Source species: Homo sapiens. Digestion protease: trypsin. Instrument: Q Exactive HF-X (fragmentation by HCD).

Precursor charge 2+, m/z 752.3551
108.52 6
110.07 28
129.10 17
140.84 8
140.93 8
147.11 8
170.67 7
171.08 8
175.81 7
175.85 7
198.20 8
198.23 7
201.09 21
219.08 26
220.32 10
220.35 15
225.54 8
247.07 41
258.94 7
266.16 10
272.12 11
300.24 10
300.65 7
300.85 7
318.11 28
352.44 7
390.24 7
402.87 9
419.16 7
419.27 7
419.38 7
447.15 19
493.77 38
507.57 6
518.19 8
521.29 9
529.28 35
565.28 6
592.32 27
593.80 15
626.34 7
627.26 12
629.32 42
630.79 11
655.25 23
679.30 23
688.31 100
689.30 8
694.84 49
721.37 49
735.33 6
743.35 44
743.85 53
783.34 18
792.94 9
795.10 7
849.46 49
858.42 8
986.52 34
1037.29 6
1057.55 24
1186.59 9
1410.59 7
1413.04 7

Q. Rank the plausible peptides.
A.
* DMAEAHKEAMSRK: very strong, 99%

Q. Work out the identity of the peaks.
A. 743.85 -> parent-NH3++; 849.46 -> y7; 721.37 -> y6; 694.84 -> y12++; 743.35 -> parent-H2O++; 629.32 -> y11++; 247.07 -> b2; 493.77 -> y8++; 529.28 -> y9++; 986.52 -> y8; 318.11 -> b3; 110.07 -> imm(H); 592.32 -> y5; 219.08 -> a2; 1057.55 -> y9; 655.25 -> b6; 679.30 -> b12++; 201.09 -> internal AE; 447.15 -> b4; 783.34 -> b7; 129.10 -> y1-H2O; 593.80 -> y10++; 627.26 -> a6; 272.12 -> internal AEA; 266.16 -> internal HK; 1186.59 -> y10; 521.29 -> y4; 518.19 -> b5; 147.11 -> y1; 419.16 -> a4; 390.24 -> y3